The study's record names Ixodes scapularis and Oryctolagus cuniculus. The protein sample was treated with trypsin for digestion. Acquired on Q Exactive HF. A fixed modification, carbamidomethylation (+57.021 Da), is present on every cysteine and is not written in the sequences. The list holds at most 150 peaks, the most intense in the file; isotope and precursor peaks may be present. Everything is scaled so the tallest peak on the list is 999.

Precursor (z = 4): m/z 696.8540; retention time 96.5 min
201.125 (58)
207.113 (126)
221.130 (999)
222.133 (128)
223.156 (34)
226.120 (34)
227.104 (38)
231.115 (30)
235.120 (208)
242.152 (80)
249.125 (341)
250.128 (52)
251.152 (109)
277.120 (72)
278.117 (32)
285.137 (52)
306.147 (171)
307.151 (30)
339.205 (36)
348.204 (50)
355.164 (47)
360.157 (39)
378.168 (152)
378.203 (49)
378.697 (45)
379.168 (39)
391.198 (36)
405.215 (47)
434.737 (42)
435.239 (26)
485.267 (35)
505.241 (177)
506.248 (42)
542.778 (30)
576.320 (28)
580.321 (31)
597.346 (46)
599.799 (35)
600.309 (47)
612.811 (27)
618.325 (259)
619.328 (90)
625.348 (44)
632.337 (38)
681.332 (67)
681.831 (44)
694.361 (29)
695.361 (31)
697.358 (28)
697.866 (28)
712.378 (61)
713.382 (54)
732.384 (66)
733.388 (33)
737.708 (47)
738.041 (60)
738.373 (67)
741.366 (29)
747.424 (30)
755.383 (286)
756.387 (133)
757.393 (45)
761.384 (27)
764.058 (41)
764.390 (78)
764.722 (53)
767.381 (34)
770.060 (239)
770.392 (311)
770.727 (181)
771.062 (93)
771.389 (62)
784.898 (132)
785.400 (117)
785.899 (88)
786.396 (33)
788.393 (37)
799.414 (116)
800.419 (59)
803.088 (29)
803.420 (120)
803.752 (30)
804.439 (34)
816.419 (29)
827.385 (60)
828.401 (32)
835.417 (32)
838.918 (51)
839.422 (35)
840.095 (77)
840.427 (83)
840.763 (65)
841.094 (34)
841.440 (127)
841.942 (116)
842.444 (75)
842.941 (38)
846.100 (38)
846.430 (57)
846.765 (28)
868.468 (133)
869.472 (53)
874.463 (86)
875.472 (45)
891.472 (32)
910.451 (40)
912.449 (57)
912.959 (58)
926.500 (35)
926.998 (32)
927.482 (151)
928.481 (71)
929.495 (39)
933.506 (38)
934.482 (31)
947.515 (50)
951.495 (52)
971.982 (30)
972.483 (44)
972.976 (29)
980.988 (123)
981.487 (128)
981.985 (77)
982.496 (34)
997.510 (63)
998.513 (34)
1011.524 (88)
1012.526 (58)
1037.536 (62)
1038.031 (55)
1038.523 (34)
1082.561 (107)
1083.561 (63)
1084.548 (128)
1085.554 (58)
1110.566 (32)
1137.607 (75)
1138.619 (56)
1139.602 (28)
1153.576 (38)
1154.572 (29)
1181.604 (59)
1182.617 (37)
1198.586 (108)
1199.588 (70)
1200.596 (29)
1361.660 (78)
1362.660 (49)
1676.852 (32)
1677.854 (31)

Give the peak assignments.
| m/z | ion |
|---|---|
| 221.130 | a2 |
| 222.133 | a2 M+1 |
| 223.156 | HL-CO internal |
| 231.115 | b2-H2O |
| 235.120 | PH internal |
| 249.125 | b2 |
| 250.128 | b2 M+1 |
| 251.152 | HL internal |
| 277.120 | FE internal |
| 278.117 | YN internal |
| 285.137 | HF internal |
| 348.204 | PHL internal |
| 360.157 | b3-H2O |
| 378.168 | b3 |
| 378.203 | y6++ |
| 379.168 | b3 M+1 |
| 391.198 | y3 |
| 434.737 | y7++ |
| 435.239 | y7++ M+1 |
| 485.267 | PHLH internal |
| 505.241 | y4 |
| 506.248 | y4 M+1 |
| 542.778 | y9++ |
| 599.799 | y10++ |
| 600.309 | y5-H2O |
| 618.325 | y5 |
| 619.328 | y5 M+1 |
| 632.337 | PHLHF internal |
| 681.332 | y11++ |
| 681.831 | y11++ M+1 |
| 712.378 | b12++ |
| 733.388 | PHLHFT internal |
| 737.708 | y18+++ |
| 738.041 | y18+++ M+1 |
| 738.373 | y18+++ M+2 |
| 755.383 | y6 |
| 756.387 | y6 M+1 |
| 757.393 | y6 M+2 |
| 770.060 | y19+++ |
| 770.392 | y19+++ M+1 |
| 770.727 | y19+++ M+2 |
| 771.062 | y19+++ M+3 |
| 784.898 | b13-H2O++ |
| 785.400 | b13-H2O++ M+1 |
| 785.899 | b13-H2O++ M+2 |
| 786.396 | b13-H2O++ M+3 |
| 788.393 | y13++ |
| 803.088 | y20+++ |
| 838.918 | y14++ |
| 839.422 | y14++ M+1 |
| 846.100 | y21+++ |
| 846.430 | y21+++ M+1 |
| 846.765 | y21+++ M+2 |
| 868.468 | y7 |
| 869.472 | y7 M+1 |
| 912.449 | y15++ |
| 912.959 | y15++ M+1 |
| 971.982 | y16-H2O++ |
| 972.483 | y16-NH3++ |
| 972.976 | y16-NH3++ M+1 |
| 980.988 | y16++ |
| 981.487 | y16++ M+1 |
| 981.985 | y16++ M+2 |
| 997.510 | y8 |
| 998.513 | y8 M+1 |
| 1037.536 | y17++ |
| 1038.031 | y17++ M+1 |
| 1084.548 | y9 |
| 1085.554 | y9 M+1 |
| 1198.586 | y10 |
| 1199.588 | y10 M+1 |
| 1200.596 | y10 M+2 |
| 1361.660 | y11 |
| 1362.660 | y11 M+1 |
| 1676.852 | y14 |
| 1677.854 | y14 M+1 |

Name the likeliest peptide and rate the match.
- TFEVPHLHFTTLYNSELHLNTDR 99%

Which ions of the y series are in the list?
y3, y4, y5, y6, y7, y8, y9, y10, y11, y13, y14, y15, y16, y17, y18, y19, y20 and y21.